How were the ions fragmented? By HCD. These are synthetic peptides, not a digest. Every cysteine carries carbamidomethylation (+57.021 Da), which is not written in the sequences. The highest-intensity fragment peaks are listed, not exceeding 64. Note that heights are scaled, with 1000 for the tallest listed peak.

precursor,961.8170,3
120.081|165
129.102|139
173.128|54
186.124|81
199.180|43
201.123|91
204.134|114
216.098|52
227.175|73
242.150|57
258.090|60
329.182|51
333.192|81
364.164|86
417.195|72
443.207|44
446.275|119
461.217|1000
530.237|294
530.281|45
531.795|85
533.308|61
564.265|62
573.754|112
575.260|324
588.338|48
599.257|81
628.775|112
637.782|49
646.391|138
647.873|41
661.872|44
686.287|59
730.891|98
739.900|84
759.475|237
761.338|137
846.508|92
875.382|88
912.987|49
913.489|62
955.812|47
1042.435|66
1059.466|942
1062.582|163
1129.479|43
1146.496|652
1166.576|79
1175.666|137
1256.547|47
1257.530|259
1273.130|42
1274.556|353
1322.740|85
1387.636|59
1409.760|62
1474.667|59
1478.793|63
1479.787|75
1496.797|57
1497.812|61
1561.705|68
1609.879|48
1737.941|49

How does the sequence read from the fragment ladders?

Neutral mass 2882.429 Da (precursor m/z 961.8170, 3+).

y series, C-terminal residue first, counted from water plus a proton (19.018):
y2 204.134: +185.116 = a gap that may be G + K (this step gives no order)
y3 364.164: +160.030 = C(+57.02)
y4 461.217: +97.053 = P
y5 575.260: +114.043 = N
y6 761.338: +186.078 = W
y7 875.382: +114.044 = N
y9 1059.466: +184.084 = a gap that may be P + S (this step gives no order)
y10 1146.496: +87.030 = S
y11 1274.556: +128.060 = Q
y12 1387.636: +113.080 = L/I
y13 1474.667: +87.031 = S
y14 1561.705: +87.038 = S
From the end of the y ladder to the whole peptide (MH+): 1321.73 = residues left unassigned

b fragments, read from the N-terminus, starting with one proton (1.007):
b ion 333.192: +332.185 = residues left unassigned
b ion 446.275: +113.083 = L/I
b ion 533.308: +87.033 = S
b ion 646.391: +113.083 = L/I
b ion 759.475: +113.084 = L/I
b ion 846.508: +87.033 = S
b ion 1062.582: +216.074 = a gap that may be D + T, or E + S (this step gives no order)
b ion 1175.666: +113.084 = L/I
b ion 1322.740: +147.074 = F
b ion 1409.760: +87.020 = S
b ion 1496.797: +87.037 = S
b ion 1609.879: +113.082 = L/I
b ion 1737.941: +128.062 = Q

The steps fix (332.185 Da)LSLLS(216.074 Da)LFSSLQS(184.084 Da)NWNPC(185.116 Da), where a mass stands for residues that they leave open. L is written for L/I.

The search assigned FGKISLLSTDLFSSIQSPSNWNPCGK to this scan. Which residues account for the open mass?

Gap 332.185 -> FGK (332.185)
Gap 216.074 -> TD (216.075)
Gap 184.084 -> PS (184.085)
Gap 185.116 -> GK (185.116)
Its calculated mass is 2882.427 Da, and the precursor gives 2882.429.

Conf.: 99%
Interpreted peaks:
| m/z | ion |
|---|---|
| 120.081 | imm F |
| 129.102 | y1-H2O+ |
| 173.128 | int IS-CO |
| 186.124 | y2-H2O+ |
| 199.180 | int LL-CO |
| 201.123 | int IS |
| 204.134 | y2+ |
| 216.098 | int QS |
| 227.175 | int LL |
| 242.150 | int IQ |
| 258.090 | int PC |
| 329.182 | int SIQ |
| 333.192 | b3+ |
| 364.164 | y3+ |
| 417.195 | int LSTD |
| 443.207 | y4-H2O+ |
| 446.275 | b4+ |
| 461.217 | y4+ |
| 530.237 | y9++ |
| 531.795 | b10++ |
| 533.308 | b5+ |
| 573.754 | y10++ |
| 575.260 | y5+ |
| 588.338 | b11++ |
| 599.257 | int PSNWN |
| 628.775 | y11-H2O++ |
| 637.782 | y11++ |
| 646.391 | b6+ |
| 661.872 | b12++ |
| 739.900 | b14-H2O++ |
| 759.475 | b7+ |
| 761.338 | y6+ |
| 846.508 | b8+ |
| 875.382 | y7+ |
| 912.987 | b17++ |
| 913.489 | b17++ iso1 |
| 955.812 | p-H2O+++ |
| 1042.435 | y9-NH3+ |
| 1059.466 | y9+ |
| 1062.582 | b10+ |
| 1129.479 | y10-NH3+ |
| 1146.496 | y10+ |
| 1175.666 | b11+ |
| 1256.547 | y11-H2O+ |
| 1257.530 | y11-NH3+ |
| 1274.556 | y11+ |
| 1322.740 | b12+ |
| 1387.636 | y12+ |
| 1409.760 | b13+ |
| 1474.667 | y13+ |
| 1478.793 | b14-H2O+ |
| 1479.787 | b14-H2O+ iso1 |
| 1496.797 | b14+ |
| 1497.812 | b14+ iso1 |
| 1561.705 | y14+ |
| 1609.879 | b15+ |
| 1737.941 | b16+ |